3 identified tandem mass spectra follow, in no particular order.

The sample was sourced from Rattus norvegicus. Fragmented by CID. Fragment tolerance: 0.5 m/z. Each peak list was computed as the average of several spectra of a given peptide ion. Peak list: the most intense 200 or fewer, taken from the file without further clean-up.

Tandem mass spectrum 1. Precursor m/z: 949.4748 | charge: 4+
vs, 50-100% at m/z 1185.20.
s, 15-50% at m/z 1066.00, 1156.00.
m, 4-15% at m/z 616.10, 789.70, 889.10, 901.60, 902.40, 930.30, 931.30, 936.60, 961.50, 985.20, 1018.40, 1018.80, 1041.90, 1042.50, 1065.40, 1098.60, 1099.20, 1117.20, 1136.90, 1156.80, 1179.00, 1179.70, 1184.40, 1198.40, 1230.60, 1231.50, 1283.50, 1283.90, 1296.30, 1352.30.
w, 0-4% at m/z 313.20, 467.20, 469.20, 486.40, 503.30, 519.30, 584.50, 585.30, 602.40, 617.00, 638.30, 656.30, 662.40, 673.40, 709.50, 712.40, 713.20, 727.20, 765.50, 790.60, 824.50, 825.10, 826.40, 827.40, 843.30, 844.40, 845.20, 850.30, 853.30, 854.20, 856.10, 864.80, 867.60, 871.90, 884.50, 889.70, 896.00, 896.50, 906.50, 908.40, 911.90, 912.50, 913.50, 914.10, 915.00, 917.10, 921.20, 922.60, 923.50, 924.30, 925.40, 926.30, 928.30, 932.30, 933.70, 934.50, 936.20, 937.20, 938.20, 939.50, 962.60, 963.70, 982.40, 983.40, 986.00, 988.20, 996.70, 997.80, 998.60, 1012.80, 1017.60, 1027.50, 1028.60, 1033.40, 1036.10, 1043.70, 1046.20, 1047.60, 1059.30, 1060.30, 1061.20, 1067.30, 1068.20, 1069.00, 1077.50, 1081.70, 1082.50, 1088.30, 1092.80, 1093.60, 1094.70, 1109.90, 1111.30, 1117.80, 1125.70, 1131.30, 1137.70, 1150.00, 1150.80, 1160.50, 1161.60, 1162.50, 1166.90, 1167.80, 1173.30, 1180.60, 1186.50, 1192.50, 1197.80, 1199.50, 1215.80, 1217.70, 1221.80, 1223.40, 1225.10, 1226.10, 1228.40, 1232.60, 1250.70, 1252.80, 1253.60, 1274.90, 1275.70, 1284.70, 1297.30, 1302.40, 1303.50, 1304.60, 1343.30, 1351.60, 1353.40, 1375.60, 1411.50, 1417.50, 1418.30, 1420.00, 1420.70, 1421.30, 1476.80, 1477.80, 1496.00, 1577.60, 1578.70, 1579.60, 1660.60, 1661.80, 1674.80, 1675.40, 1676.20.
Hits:
  NESGDVAAVIHPNLQDQDWKPLHPGDPVFVSLDGK: 0.98
Intensity explained: 18%
Source protein: Aspartoacylase (Aspa, Q9R1T5)
Protein's organism: Rattus norvegicus
Interpreted peaks: 961.50 y9 | 1230.60 y12 | 1068.20 y19++ | 1041.90 y28+++ | 1098.60 y30+++ | 1156.00 y32+++ | 1093.60 b11 | 1283.50 b23++ | 1065.40 y29+++ or a11 | 1179.00 y33-H2O+++ or y33-NH3+++ | 962.60 y9 iso1 | 1094.70 b11 iso1

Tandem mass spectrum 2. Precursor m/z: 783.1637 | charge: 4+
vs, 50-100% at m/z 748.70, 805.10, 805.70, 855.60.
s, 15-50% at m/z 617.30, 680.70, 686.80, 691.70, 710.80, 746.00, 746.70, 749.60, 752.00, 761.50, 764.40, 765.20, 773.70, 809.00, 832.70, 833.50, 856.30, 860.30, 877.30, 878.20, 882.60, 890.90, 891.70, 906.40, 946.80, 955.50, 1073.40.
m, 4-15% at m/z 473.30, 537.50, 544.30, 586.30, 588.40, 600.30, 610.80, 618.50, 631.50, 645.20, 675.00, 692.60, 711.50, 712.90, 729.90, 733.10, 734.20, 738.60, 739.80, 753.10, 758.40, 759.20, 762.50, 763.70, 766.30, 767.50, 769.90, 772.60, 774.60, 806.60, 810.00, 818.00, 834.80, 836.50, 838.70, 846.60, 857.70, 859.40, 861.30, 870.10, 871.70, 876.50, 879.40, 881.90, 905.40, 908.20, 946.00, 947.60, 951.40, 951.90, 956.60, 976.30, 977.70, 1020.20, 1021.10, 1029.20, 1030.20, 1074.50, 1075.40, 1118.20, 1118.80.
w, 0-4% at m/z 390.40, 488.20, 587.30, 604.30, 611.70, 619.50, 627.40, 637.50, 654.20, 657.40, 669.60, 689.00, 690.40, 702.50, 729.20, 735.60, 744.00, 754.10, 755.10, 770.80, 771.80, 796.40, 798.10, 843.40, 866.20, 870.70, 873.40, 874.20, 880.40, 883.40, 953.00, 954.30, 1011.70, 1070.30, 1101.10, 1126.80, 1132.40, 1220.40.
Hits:
  M(ox)LENIFLPVFEATINPQTHPDLSVFLK: 0.90
Intensity explained: 40%
Source protein: AMP deaminase 1 (Ampd1, P10759)
Protein's organism: Rattus norvegicus
Interpreted peaks: 691.70 y12++ | 748.70 y13++ | 805.10 y14++ | 855.60 y15++ | 890.90 y16++ | 955.50 y17++ | 752.00 y20+++ | 838.70 y22+++ | 617.30 b5 | 764.40 b6 | 877.30 b7 | 1073.40 b9 | 761.50 b13++ | 818.00 b14++ | 859.40 b7-H2O | 809.00 b14-H2O++ | 878.20 b7 iso1 | 1074.50 b9 iso1

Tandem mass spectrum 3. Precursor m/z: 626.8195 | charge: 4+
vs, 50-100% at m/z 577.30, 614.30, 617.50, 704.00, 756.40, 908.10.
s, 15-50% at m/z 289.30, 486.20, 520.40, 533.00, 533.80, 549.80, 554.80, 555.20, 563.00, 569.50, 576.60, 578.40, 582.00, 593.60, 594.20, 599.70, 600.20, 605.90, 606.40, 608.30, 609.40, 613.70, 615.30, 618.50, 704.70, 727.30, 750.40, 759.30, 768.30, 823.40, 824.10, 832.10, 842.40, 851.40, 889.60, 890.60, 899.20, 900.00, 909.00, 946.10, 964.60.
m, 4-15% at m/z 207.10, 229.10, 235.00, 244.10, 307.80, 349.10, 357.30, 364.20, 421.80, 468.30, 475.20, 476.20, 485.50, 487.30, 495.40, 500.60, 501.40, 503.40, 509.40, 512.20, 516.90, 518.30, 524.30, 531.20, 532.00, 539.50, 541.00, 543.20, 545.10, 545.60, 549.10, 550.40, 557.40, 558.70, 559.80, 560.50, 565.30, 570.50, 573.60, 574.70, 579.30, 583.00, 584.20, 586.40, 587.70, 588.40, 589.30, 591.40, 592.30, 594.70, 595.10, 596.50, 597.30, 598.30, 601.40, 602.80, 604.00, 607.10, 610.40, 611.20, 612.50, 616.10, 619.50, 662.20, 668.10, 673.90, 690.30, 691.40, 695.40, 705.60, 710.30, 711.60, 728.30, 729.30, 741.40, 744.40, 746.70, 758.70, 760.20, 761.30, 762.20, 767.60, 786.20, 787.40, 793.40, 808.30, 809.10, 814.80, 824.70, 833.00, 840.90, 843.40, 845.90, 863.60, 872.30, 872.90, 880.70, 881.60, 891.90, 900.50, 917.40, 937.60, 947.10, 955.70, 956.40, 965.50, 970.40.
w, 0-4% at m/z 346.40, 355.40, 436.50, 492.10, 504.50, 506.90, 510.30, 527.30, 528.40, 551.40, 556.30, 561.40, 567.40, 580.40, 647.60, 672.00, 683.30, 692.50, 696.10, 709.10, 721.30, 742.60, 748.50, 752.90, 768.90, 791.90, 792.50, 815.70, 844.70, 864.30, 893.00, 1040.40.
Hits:
  KDEIQLDQQM(ox)NQQQALPVHPK: 0.99
Intensity explained: 27%
Source protein: Multidrug and toxin extrusion protein 1 (Slc47a1, Q5I0E9)
Protein's organism: Rattus norvegicus
Interpreted peaks: 577.30 y5 | 690.30 y6 | 704.00 y12++ | 768.30 y13++ | 832.10 y14++ | 946.10 y16++ | 486.20 b4 | 614.30 b5 | 727.30 b6 | 842.40 b7 | 970.40 b8 | 549.80 b9++ | 908.10 b15++ | 964.60 b16++ | 889.60 y15++ or y8 | 487.30 b4 iso1 | 578.40 y5 iso1 | 615.30 b5 iso1 | 691.40 y6 iso1 | 728.30 b6 iso1 | 843.40 b7 iso1